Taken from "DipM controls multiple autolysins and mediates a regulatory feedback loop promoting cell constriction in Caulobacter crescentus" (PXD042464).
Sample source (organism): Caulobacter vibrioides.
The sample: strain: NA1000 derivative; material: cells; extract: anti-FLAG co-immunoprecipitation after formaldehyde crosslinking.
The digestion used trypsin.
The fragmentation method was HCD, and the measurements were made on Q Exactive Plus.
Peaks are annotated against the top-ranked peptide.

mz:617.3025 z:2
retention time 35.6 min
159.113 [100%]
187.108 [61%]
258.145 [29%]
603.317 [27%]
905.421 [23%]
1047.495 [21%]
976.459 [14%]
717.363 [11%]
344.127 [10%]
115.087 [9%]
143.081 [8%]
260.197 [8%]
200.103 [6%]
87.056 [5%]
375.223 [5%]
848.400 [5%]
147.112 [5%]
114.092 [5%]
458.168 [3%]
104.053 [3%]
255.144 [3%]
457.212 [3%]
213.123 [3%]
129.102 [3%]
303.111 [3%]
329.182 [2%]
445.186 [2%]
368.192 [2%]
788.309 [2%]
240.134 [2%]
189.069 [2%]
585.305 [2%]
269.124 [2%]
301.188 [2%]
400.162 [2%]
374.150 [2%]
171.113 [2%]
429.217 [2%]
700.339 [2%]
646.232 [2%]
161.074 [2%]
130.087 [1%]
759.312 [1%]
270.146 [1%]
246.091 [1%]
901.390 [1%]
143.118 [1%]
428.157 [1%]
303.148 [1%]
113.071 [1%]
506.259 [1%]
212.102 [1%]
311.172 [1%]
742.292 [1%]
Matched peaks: a2 159.113 | b2 187.108 | b3 258.145 | y5 603.317 | y8 905.421 | y10 1047.495 | y9 976.459 | y6 717.363 | internal PMD 344.127 | internal AA-CO 115.087 | internal AA 143.081 | y2 260.197 | internal AAG 200.103 | imm. N 87.056 | y3 375.223 | y7 848.400 | y1 147.112 | internal NPMD 458.168 | imm. M 104.053 | internal PMDL 457.212 | y1-H2O 129.102 | internal GMN 303.111 | b4 329.182 | b5-H2O 368.192 | b3-H2O 240.134 | internal GM 189.069 | y5-H2O 585.305 | a4 301.188 | internal GMNP 400.162 | internal AGMN 374.150 | internal VA 171.113 | y6-NH3 700.339 | internal GM-CO 161.074 | y1-NH3 130.087 | internal MN 246.091 | internal VA-CO 143.118 | y4 506.259 | internal NP 212.102 | b4-H2O 311.172
Top hit: SVAAGMNPMDLK
Probability correct: 0.99
Mods: none | Elemental formula: C51H88N14O17S2 | Monoisotopic mass: 1232.5893 Da | Error: +0.9 ppm | Backbone bonds with an ion: 10 of 11 | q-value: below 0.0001 | Protein match: Chaperonin GroEL (groEL, B8H163) | Location: 106-117